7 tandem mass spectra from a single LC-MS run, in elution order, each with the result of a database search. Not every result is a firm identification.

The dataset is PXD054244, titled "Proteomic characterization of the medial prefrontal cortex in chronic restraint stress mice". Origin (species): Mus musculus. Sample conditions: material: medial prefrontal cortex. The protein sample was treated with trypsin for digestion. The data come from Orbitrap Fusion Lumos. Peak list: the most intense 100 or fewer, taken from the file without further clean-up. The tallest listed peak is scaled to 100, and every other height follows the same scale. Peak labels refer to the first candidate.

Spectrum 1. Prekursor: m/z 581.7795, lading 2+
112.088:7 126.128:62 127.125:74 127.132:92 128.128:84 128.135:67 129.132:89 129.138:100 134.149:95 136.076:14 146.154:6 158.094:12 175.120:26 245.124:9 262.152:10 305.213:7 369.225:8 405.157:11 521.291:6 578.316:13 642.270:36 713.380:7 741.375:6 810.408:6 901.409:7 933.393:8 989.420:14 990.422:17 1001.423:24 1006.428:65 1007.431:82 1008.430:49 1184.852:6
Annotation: 175.120 y1 +R; 262.152 y2 +S; 642.270 y5 +GYC(cam); 521.291 b2 +(tmtpro)-SE; 578.316 b3 +G; 741.375 b4 +Y; 901.409 b5 +C(cam); 158.094 y1-17; 245.124 y2-17; 405.157 y3-17; 713.380 a4; 112.088 imm R-17; 136.076 imm Y; 126.128 reporter; 127.125 reporter; 127.132 reporter; 128.128 reporter; 128.135 reporter; 129.132 reporter; 129.138 reporter; 134.149 reporter
Rank 1: (tmtpro)-SEGYC(cam)SR, probability 85%
Formula: C41[13C]7H76N12[15N]2O17S
Precursor mass error: +3.0 ppm
Explained intensity: 74%
Backbone bonds with an ion: 5 of 6
Measured neutral mass: 1161.544 Da

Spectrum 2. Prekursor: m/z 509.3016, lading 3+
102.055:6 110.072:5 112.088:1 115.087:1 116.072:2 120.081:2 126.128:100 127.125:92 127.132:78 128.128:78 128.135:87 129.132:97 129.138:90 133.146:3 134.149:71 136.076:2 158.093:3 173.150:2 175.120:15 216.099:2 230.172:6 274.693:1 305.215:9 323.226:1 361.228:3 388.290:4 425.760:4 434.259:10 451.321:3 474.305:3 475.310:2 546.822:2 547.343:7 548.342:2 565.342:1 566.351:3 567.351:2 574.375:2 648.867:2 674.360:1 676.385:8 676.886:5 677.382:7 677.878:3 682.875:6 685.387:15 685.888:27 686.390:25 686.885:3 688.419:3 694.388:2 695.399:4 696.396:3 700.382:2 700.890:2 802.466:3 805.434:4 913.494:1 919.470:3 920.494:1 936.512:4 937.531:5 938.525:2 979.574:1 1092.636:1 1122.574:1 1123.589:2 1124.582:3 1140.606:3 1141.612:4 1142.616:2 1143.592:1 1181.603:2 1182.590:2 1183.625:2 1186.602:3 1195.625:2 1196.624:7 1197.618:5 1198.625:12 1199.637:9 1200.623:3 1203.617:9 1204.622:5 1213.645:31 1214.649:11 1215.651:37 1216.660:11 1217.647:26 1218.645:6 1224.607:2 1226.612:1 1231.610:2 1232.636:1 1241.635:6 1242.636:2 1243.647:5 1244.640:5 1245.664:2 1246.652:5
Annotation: 175.120 y1 +R; 425.760 y4^2 +ENK(tmtpro); 1092.636 y6 +LE; 546.822 y6^2; 434.259 b1 +(tmtpro)-E; 547.343 b2 +L; 676.385 b3 +E; 805.434 b4 +E; 919.470 b5 +N; 158.093 y1-17; 102.055 imm E; 112.088 imm R-17; 305.215 intact tag; 126.128 reporter; 127.125 reporter; 127.132 reporter; 128.128 reporter; 128.135 reporter; 129.132 reporter; 129.138 reporter; 133.146 reporter; 134.149 reporter; 548.342 b2 iso1
Rank 1: (tmtpro)-ELEENK(tmtpro)R, probability 70%
Measured neutral mass: 1524.883 Da

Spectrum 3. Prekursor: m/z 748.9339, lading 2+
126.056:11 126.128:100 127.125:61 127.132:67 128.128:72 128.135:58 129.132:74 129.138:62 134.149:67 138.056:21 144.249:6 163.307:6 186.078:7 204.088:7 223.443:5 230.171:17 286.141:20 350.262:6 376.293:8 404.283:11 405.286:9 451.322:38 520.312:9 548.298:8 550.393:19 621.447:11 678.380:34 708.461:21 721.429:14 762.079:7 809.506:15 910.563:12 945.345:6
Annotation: -
Rank 1: unassigned
Measured neutral mass: 1495.853 Da

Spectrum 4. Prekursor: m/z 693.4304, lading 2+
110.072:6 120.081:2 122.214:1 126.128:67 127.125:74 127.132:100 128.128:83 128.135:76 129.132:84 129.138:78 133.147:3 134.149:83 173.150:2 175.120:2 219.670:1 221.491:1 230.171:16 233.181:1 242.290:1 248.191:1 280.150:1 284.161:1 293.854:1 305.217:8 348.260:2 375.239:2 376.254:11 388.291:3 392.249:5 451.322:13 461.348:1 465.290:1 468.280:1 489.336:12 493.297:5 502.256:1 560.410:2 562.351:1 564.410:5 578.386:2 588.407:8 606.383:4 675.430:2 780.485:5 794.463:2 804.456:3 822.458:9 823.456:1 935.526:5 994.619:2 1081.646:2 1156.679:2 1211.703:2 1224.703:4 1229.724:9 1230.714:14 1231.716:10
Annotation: 451.322 y1 +K(tmtpro); 564.410 y2 +I; 780.485 y4 +SE; 994.619 y6 +TI; 392.249 b1 +(tmtpro)-S; 493.297 b2 +T; 606.383 b3 +I; 822.458 b5 +SE; 804.456 b5-18; 578.386 a3; 794.463 a5; 305.217 intact tag; 126.128 reporter; 127.125 reporter; 127.132 reporter; 128.128 reporter; 128.135 reporter; 129.132 reporter; 129.138 reporter; 133.147 reporter; 134.149 reporter; 823.456 b5 iso1
Rank 1: (tmtpro)-STISEIK(tmtpro), probability 65%
Measured neutral mass: 1384.846 Da

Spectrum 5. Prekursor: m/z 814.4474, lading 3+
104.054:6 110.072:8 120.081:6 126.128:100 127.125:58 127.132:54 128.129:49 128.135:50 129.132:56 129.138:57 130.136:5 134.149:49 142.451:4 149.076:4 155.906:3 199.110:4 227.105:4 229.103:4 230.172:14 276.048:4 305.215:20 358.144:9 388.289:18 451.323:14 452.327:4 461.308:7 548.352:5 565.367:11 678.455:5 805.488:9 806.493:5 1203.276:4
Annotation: -
Rank 1: unassigned
Measured neutral mass: 2440.320 Da

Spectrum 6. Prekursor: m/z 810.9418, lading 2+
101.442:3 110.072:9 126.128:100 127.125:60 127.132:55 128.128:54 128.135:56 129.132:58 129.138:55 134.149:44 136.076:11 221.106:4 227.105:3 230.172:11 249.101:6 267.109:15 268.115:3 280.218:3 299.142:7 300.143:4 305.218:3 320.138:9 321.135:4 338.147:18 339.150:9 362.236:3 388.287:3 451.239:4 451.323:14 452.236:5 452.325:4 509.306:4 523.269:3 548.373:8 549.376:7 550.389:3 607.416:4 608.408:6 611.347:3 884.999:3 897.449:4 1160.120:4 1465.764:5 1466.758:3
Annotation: 451.323 y1 +K(tmtpro); 611.347 y2 +C(cam); 362.236 b1 +(tmtpro)-G; 509.306 b2 +F; 897.449 b5 +VC(cam)E; 126.128 reporter; 127.125 reporter; 127.132 reporter; 128.128 reporter; 128.135 reporter; 129.132 reporter; 129.138 reporter; 134.149 reporter; 452.325 y1 iso1
Rank 1: (tmtpro)-GFVC(cam)ELC(cam)K(tmtpro), probability 85%
Formula: C59[13C]14H119N13[15N]4O19S2
Precursor mass error: +1.8 ppm
Explained intensity: 74%
Backbone bonds with an ion: 5 of 7
Measured neutral mass: 1619.869 Da

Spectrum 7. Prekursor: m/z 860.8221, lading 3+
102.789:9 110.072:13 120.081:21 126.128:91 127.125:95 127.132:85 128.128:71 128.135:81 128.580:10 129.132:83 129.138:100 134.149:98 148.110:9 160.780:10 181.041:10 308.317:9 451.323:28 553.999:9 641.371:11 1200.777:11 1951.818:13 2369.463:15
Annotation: -
Rank 1: no reliable match
Measured neutral mass: 2579.444 Da